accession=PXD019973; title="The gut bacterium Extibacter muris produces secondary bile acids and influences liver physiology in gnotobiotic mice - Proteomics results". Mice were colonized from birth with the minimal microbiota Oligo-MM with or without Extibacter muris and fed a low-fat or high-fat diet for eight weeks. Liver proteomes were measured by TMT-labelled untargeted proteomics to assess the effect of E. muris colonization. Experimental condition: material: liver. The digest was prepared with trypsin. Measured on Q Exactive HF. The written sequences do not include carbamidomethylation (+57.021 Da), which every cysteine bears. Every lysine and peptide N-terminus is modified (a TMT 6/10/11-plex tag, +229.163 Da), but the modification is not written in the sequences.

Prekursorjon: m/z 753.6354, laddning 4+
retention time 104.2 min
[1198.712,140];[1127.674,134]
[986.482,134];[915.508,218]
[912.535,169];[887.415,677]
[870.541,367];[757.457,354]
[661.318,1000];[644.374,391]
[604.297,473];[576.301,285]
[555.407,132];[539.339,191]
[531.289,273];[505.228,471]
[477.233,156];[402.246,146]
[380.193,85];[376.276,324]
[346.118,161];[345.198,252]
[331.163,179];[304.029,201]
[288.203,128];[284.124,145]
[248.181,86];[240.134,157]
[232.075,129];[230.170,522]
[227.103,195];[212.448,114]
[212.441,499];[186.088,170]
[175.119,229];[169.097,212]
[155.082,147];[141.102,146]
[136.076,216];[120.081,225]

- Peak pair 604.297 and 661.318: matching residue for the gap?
  The observed gap, 57.021, agrees with the residue mass of glycine (G), 57.021.

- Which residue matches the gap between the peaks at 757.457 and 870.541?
  The observed gap, 113.084, agrees with the residue mass of leucine or isoleucine (L/I), 113.084.

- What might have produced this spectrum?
  1) DCVGPEVENACANPAAGTVILLENLR (prob. 99%)

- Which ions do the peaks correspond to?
  PA-CO internal	141.102
GP internal	155.082
PA internal	169.097
y1	175.119
NA internal	186.088
PE internal	227.103
intact tag	230.170
AC internal	232.075
PAA internal	240.134
GPE internal	284.124
y2	288.203
b1	345.198
NAC internal	346.118
y3	402.246
a2	477.233
b2	505.228
y4	531.289
a3	576.301
b3	604.297
y5	644.374
b4	661.318
y6	757.457
y7	870.541
b6	887.415
b7	986.482
y10	1127.674
y11	1198.712

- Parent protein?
  Phosphoglycerate kinase 1 (Pgk1, P09411), residues 98 to 123.